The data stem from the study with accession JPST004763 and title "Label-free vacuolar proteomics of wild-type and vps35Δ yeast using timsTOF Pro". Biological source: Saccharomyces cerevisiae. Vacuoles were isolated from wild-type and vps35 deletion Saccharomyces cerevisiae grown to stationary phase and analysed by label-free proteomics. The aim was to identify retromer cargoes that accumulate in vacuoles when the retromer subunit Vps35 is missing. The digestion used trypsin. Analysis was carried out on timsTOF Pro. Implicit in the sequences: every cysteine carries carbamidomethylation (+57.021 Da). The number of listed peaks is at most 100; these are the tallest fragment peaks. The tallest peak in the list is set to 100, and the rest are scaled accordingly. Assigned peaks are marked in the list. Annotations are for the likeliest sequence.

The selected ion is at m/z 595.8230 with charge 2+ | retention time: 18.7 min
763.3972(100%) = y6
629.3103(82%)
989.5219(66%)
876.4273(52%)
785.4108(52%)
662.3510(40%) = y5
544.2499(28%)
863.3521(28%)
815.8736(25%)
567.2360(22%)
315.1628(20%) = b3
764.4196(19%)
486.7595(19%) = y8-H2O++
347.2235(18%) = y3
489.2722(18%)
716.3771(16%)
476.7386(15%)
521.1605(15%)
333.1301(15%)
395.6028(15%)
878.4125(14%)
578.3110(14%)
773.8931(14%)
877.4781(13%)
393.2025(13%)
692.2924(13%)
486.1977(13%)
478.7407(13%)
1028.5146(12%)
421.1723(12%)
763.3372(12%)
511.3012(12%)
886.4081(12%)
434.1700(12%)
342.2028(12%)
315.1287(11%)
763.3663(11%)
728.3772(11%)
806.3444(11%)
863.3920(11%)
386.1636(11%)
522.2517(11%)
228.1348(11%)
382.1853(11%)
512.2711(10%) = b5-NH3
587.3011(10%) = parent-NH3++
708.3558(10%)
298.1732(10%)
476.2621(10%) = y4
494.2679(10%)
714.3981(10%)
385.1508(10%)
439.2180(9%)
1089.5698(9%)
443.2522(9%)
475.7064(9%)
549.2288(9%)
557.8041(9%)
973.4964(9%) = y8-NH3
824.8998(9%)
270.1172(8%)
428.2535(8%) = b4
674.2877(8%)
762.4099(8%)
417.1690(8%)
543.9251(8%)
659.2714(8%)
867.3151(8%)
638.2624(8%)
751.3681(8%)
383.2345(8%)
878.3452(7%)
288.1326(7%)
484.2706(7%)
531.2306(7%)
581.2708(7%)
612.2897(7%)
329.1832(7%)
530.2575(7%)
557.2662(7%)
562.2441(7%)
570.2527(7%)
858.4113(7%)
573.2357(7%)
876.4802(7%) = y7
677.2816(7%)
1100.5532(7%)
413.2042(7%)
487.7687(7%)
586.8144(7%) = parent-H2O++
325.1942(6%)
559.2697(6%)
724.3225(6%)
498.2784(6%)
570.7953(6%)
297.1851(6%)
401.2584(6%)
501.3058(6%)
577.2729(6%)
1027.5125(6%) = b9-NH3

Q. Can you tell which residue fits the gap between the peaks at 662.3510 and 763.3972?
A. Here the gap is 101.0462, a match for threonine (T) with its residue mass of 101.0477.

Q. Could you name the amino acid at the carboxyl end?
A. Residue: lysine (K).

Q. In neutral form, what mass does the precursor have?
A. Result 1189.631 Da; calc: (m/z − 1.00728) × 2.

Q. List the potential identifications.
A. SLNITWESIK, 99%

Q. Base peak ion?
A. m/z 763.3972 = y6; the last 6 residues (TWESIK), charge 1+.

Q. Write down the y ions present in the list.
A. y3, y4, y5, y6 and y7.